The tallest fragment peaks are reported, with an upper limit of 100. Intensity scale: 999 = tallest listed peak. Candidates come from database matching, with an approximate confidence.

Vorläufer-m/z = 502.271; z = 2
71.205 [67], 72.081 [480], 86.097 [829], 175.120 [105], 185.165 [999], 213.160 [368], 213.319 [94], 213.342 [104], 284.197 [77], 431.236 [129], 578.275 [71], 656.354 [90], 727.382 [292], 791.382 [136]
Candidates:
#1 LVAAAM[Oxidation]ANAR [high]
Intensity explained: 91%
Cleavages seen: 5 of 9
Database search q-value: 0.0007
Observed mass: 1002.527 Da
Identified fragments: {"V immonium": 72.081, "L/I immonium": 86.097, "y1": 175.120, "a2": 185.165, "b2": 213.160, "b3": 284.197, "y4": 431.236, "y5": 578.275, "y8-CH4SO": 727.382, "y8": 791.382}

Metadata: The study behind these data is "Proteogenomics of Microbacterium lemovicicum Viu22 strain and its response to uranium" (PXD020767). Species sampled: Microbacterium sp. LEw-1055. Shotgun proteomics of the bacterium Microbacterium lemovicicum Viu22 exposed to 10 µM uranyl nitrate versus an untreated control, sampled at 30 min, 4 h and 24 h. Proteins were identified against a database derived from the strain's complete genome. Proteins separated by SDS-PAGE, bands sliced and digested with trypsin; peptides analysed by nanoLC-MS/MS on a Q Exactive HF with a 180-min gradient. Conditions of this sample: strain: Viu22. Enzyme: trypsin. Instrument used: Q Exactive HF.